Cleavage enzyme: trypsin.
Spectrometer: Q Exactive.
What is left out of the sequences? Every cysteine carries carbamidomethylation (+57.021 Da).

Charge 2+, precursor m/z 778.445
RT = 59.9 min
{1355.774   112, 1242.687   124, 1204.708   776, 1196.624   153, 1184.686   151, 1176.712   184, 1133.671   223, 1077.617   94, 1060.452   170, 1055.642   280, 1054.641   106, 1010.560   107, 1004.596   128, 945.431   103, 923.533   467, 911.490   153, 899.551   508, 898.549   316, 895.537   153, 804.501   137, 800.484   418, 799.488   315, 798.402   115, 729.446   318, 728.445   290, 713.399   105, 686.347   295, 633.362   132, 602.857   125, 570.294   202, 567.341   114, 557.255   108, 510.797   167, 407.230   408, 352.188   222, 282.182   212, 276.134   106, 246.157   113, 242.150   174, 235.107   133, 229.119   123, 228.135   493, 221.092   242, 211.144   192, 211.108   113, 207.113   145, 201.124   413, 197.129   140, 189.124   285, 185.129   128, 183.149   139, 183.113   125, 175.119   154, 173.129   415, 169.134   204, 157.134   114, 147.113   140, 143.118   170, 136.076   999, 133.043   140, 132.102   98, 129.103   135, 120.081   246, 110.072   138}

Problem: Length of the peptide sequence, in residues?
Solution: Residues: 14.

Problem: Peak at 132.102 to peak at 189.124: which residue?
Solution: The two peaks differ by 57.022; this matches glycine (G), residue mass 57.021.

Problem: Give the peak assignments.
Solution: 132.102 y1+; 136.076 Imm-Y; 173.129 a2+; 183.113 b2-H2O+; 189.124 y2+; 201.124 b2+; 282.182 internal PLA; 352.188 y3+; 510.797 b9++; 567.341 b10++; 602.857 b11++; 633.362 y6+; 713.399 b6+; 895.537 a8+; 923.533 b8+; 1133.671 b10+; 1176.712 a11+; 1204.708 b11+; 1242.687 y11+; 1355.774 y12+

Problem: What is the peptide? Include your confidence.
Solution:
* TVIQDRPLPLAYGI (prob. 99%)
Likely also present: LNMGEVIDIYPYK, 2+, precursor 777.90. Ions: 147.113 y1+; 228.135 b2+; 407.230 y3+; 570.294 y4+; 798.402 y6+; 911.490 y7+; 1010.560 y8+; 1196.624 y10+